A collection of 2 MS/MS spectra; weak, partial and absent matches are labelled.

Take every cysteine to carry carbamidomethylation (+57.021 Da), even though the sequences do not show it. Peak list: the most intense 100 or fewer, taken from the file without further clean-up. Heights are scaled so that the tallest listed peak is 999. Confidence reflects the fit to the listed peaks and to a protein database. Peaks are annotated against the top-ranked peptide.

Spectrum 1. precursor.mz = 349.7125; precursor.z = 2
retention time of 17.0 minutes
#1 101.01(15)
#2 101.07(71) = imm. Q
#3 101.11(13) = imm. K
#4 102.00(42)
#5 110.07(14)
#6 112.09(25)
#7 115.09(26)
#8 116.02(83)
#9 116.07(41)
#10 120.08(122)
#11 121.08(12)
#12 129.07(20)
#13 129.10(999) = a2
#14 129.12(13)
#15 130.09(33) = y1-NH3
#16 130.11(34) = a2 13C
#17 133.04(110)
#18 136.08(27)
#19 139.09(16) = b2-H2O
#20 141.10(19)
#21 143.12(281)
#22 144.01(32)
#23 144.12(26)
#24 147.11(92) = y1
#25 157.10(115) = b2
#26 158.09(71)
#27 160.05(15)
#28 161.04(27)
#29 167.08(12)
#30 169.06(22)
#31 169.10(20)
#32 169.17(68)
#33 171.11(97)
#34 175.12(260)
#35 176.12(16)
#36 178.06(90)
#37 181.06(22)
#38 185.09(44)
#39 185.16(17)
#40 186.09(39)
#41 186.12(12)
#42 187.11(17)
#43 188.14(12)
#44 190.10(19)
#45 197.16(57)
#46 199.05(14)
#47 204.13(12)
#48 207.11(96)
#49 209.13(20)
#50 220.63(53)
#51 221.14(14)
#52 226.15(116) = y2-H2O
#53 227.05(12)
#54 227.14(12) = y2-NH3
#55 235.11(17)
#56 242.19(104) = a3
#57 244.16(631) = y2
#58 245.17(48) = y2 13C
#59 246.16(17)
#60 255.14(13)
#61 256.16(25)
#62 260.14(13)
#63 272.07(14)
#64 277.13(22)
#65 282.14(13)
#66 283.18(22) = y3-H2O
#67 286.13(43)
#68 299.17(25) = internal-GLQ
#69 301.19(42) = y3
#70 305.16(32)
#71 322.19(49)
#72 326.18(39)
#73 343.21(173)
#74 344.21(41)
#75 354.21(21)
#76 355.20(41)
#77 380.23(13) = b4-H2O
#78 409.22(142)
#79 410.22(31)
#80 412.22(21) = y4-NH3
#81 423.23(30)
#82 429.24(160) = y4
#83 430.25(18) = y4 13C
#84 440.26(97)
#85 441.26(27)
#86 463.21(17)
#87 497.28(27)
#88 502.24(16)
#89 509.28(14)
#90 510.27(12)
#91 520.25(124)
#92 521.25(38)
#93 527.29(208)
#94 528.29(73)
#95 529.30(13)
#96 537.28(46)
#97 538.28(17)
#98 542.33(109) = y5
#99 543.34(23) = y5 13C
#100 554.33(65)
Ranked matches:
1. VGLQGPK | 98%

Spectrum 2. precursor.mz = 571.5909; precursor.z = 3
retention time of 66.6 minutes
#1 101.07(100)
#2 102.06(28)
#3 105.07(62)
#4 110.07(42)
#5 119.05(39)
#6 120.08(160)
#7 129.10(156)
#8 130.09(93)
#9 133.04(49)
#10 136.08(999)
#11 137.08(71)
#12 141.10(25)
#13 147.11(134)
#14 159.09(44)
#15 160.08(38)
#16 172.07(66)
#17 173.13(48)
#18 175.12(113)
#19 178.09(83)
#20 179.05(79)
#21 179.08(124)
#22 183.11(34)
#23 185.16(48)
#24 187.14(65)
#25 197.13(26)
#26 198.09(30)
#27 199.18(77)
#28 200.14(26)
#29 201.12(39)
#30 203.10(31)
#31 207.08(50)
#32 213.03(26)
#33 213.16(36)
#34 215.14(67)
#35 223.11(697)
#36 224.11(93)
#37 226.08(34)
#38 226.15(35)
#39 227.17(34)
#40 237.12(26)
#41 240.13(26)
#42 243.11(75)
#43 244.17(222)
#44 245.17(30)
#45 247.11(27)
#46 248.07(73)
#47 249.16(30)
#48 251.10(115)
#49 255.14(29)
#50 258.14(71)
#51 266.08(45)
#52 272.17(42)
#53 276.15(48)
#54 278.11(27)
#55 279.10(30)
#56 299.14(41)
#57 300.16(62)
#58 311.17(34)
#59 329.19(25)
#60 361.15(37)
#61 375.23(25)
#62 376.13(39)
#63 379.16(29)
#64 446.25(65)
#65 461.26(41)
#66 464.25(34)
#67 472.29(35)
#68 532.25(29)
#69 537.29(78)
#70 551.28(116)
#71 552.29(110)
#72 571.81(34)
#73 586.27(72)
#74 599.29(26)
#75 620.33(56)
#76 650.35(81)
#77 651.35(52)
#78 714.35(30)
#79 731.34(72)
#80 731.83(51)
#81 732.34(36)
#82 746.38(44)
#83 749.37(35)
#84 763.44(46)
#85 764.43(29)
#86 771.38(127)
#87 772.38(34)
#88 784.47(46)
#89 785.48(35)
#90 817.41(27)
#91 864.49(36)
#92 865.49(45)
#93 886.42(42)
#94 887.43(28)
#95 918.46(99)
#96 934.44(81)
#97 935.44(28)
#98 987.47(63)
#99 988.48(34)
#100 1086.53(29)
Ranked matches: no confident match

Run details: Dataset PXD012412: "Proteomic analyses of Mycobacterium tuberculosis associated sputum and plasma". Species listed for the study: Mycobacterium tuberculosis and Homo sapiens. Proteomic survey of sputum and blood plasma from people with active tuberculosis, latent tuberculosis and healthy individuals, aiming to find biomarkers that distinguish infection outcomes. Proteins digested by filter-aided sample preparation (FASP) with trypsin; shotgun LC-MS/MS on an Ultimate 3000 nano-LC coupled to a Q Exactive mass spectrometer, data-dependent acquisition. Conditions of this sample: extract: FASP tryptic digest. Proteins were digested with trypsin. Instrument: Q Exactive (fragmentation by HCD).